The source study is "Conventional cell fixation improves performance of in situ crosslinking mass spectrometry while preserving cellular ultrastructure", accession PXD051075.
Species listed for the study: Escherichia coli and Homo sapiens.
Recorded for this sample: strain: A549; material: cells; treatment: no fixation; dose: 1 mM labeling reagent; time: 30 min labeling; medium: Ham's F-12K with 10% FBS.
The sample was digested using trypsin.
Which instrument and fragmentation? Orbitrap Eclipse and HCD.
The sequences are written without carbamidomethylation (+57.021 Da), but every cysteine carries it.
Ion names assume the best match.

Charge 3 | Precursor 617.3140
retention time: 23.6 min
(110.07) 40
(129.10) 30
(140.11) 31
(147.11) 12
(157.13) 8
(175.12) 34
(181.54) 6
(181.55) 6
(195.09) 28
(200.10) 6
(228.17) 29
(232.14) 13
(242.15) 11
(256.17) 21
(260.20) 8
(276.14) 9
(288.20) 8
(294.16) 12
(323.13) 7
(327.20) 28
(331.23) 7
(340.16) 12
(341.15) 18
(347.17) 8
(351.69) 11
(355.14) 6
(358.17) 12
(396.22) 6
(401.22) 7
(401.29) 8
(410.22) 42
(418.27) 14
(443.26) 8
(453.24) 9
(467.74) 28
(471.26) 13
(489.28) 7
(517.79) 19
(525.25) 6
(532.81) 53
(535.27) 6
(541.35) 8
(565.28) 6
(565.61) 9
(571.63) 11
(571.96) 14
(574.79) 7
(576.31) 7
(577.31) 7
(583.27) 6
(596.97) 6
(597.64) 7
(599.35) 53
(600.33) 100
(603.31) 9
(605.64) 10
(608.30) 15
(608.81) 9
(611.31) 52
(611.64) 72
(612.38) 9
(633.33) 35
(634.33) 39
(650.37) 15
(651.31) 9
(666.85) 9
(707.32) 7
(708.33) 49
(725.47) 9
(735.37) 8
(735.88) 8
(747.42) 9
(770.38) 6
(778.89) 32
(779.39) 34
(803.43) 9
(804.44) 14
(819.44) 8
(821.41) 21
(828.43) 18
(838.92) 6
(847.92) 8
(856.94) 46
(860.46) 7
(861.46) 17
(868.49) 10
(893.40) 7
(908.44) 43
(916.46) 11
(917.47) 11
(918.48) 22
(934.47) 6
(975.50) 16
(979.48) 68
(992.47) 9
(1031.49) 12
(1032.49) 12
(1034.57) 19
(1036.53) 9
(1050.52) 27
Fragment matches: 175.12 [y1] | 819.44 [y8] | 410.22 [y8++] | 934.47 [y9] | 467.74 [y9++] | 525.25 [y10++] | 574.79 [y11++] | 666.85 [y12++] | 735.37 [y13++] | 778.89 [y14++] | 828.43 [y15++] | 856.94 [y16++] | 571.63 [y16+++] | 195.09 [b2] | 294.16 [b3] | 351.69 [b6++] | 401.22 [b7++] | 916.46 [b8] | 1031.49 [b9] | 770.38 [y14-NH3++] | 847.92 [y16-H2O++] | 276.14 [b3-H2O] | 611.31 [p-H2O+++] | 611.64 [p-NH3+++] | 110.07 [H immonium] | 571.96 [y16+++ isotope] | 735.88 [y13++ isotope] | 779.39 [y14++ isotope] | 917.47 [b8 isotope] | 1032.49 [b9 isotope]
Shortlist:
1) HGVSHK[Propionyl]VDDSSGSIGRR (0.90)
PTMs: propionylation on K6
Error: +0.6 ppm
Matched intensity: 34%
Cleavages seen: 10 of 16
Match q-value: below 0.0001
Protein's organism: Homo sapiens
Measured neutral mass: 1848.920 Da